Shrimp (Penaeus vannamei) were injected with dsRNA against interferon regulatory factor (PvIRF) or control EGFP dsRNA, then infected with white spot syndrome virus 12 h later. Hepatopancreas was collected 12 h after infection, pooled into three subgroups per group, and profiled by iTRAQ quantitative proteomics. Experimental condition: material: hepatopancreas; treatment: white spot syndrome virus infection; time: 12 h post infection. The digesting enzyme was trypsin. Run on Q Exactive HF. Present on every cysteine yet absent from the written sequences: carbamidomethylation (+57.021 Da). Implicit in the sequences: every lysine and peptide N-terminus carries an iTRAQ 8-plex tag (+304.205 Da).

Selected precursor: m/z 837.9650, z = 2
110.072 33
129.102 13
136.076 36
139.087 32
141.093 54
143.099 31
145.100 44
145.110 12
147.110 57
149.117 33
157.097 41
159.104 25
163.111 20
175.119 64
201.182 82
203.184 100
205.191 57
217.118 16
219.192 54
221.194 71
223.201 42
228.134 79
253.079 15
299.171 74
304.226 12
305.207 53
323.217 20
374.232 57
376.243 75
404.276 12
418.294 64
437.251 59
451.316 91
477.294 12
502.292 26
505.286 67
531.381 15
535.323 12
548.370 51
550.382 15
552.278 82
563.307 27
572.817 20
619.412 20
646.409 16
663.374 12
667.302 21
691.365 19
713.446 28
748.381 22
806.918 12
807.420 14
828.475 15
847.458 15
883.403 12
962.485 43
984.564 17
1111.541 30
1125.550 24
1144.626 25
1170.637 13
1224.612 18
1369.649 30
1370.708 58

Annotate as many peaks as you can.
| m/z | ion |
|---|---|
| 451.316 | y1+ |
| 550.382 | y2+ |
| 713.446 | y3+ |
| 828.475 | y4+ |
| 984.564 | y6+ |
| 1170.637 | y7+ |
| 376.243 | b1+ |
| 505.286 | b2+ |
| 691.365 | b3+ |
| 748.381 | b4+ |
| 847.458 | b5+ |
| 962.485 | b6+ |
| 1125.550 | b7+ |
| 1224.612 | b8+ |
| 477.294 | a2+ |
| 663.374 | a3+ |
| 136.076 | immonium Y |

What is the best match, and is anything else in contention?
AEWGVDYVK
Confidence in the match: 0.99
Not ruled out: none

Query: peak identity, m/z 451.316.
What appears at m/z 451.316 is y1+, namely the last residue (K), charge 1+.

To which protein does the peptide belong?
Alpha-galactosidase (C7M84_008819, A0A3R7M4M2), residues 257 to 265; the same sequence is also encoded elsewhere (other genes: 1).

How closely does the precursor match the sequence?
The expected m/z is 837.9692, making the error -5.0 ppm.

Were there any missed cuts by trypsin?
None were missed.